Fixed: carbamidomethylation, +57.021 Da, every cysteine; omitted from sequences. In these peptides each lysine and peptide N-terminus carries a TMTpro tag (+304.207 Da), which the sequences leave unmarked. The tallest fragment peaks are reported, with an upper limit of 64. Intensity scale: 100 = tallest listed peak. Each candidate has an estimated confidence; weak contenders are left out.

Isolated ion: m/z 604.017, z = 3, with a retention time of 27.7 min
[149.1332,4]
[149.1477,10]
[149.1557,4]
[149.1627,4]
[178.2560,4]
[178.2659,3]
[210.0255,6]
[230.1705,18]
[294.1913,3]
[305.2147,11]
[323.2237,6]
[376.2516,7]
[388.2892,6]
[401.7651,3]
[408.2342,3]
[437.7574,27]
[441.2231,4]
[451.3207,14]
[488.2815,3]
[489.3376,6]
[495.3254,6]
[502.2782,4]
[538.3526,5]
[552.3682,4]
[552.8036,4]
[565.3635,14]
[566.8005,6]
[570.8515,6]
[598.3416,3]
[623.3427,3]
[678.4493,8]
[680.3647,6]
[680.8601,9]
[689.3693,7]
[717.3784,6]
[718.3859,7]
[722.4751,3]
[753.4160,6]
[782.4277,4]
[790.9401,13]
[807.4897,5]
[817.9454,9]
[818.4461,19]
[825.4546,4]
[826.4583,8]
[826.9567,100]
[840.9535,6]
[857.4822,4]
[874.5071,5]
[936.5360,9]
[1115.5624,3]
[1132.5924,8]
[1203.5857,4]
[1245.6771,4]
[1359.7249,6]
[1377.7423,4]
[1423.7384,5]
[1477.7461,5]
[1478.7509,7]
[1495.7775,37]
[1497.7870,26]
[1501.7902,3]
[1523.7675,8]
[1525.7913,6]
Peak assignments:
451.3207 → y1
565.3635 → y2
678.4493 → y3
807.4897 → y4
936.5360 → y5
376.2516 → b1
489.3376 → b2
323.2237 → b3(2+)
874.5071 → b5
437.7574 → b5(2+)
502.2782 → b6(2+)
1132.5924 → b7
566.8005 → b7(2+)
1245.6771 → b8
623.3427 → b8(2+)
1359.7249 → b9
680.3647 → b9(2+)
857.4822 → b5-NH3
1115.5624 → b7-NH3
598.3416 → p-NH3(3+)
305.2147 → whole tag
680.8601 → b9(2+) M+1
First choice: AIRNDEELNK
P(correct): 99%
Next best: none found
PTMs: only the fixed ones
Cleavages seen: 8 of 9
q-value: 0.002
Specificity: one end was not made by the enzyme
Order taken from the database: N4-D5

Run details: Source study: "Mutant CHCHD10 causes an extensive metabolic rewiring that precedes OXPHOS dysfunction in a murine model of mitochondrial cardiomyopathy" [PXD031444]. Sample origin: Mus musculus. Heart tissue was minced, homogenized and lysed in 9 M urea, 50 mM Tris pH 8 with phosphatase and protease inhibitors. LC-MS/MS was run on an Orbitrap Fusion Lumos. Sample details: material: heart. Cleaved with trypsin. For these measurements the instrument was Orbitrap Fusion Lumos and fragmentation was done by HCD.